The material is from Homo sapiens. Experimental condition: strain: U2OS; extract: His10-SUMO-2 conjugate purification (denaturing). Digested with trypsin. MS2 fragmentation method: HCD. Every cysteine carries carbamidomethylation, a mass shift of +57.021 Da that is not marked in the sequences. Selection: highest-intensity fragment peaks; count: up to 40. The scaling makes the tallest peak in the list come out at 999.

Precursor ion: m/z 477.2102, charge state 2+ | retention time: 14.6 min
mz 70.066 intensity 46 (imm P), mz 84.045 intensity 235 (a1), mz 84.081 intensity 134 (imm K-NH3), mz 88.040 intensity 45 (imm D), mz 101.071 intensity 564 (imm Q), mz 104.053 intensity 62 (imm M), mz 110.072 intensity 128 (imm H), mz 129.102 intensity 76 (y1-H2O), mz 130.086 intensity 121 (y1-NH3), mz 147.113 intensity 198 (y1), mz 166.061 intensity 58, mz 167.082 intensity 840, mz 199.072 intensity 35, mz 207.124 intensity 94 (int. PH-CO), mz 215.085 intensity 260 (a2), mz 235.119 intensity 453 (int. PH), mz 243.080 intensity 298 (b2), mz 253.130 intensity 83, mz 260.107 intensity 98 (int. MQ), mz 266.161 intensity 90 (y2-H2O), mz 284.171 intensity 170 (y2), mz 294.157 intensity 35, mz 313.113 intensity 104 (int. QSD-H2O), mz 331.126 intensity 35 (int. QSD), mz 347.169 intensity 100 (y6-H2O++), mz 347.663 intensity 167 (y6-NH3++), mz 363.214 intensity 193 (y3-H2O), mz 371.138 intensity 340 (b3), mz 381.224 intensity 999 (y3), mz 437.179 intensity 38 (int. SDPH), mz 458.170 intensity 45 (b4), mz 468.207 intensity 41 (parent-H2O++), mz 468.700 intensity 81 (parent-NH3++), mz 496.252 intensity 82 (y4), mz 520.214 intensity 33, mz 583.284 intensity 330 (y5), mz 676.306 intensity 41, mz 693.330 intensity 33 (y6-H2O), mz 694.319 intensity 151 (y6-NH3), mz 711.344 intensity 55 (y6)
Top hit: [Gln->pyro-Glu]-QMQSDPHK
Probability: 99%
Chemical formula: C39H60N12O14S
Calculated mass: 952.4073 Da
Error: -1.5 ppm
Matched intensity: 84%
Bonds covered: 6 of 7
Source protein: Autism susceptibility gene 2 protein (AUTS2, Q8WXX7)
Residues: 670-677
Observed mass: 952.406 Da
Residues the ladder does not order: Q1-M2